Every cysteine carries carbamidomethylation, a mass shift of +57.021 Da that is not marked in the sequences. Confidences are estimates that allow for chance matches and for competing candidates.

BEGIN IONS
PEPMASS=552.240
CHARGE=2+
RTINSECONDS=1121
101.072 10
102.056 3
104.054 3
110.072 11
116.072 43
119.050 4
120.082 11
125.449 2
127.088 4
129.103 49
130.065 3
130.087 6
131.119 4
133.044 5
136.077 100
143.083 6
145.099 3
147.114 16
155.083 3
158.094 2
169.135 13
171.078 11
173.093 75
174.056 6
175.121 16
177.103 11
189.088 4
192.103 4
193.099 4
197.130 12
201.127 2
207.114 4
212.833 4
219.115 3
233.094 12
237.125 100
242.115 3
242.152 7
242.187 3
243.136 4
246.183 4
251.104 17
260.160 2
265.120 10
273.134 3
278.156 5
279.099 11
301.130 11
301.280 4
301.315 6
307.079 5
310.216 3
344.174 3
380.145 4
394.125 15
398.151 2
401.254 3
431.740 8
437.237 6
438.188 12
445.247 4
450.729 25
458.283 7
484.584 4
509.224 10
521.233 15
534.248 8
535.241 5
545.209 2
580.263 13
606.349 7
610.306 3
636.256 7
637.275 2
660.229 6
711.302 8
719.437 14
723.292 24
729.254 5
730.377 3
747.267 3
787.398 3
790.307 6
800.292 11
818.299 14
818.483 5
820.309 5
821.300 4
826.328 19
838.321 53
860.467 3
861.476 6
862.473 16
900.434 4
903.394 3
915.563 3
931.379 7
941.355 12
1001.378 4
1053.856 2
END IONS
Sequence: HYDEDSAIGP
Estimated probability: 99%
Elemental formula: C47H66N12O19 | Monoisotopic mass: 1102.4567 Da | Cleavages seen: 7 of 9 | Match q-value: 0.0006 | Source protein: Augurin (ECRG4, Q9H1Z8) | Taxon: Homo sapiens | Peptide ends: one end was not made by the enzyme
Peak assignments:
m/z 102.056: Imm-E
m/z 110.072: Imm-H
m/z 116.072: y(1)
m/z 136.077: Imm-Y
m/z 155.083: y(2)-H2O
m/z 173.093: y(2)
m/z 242.152: int(AIG)
m/z 273.134: a(2)
m/z 301.130: b(2)
m/z 398.151: b(3)-H2O
m/z 545.209: b(4)
m/z 660.229: b(5)
m/z 729.254: b(6)-H2O
m/z 747.267: b(6)
m/z 790.307: a(7)
m/z 800.292: b(7)-H2O
m/z 818.299: b(7)
m/z 903.394: a(8)
m/z 931.379: b(8)

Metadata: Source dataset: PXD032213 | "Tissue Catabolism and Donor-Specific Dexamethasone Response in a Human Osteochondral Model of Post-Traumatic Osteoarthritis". Derived from Homo sapiens. The sample was digested using trypsin. For these measurements the instrument was Q Exactive HF-X and fragmentation was done by HCD.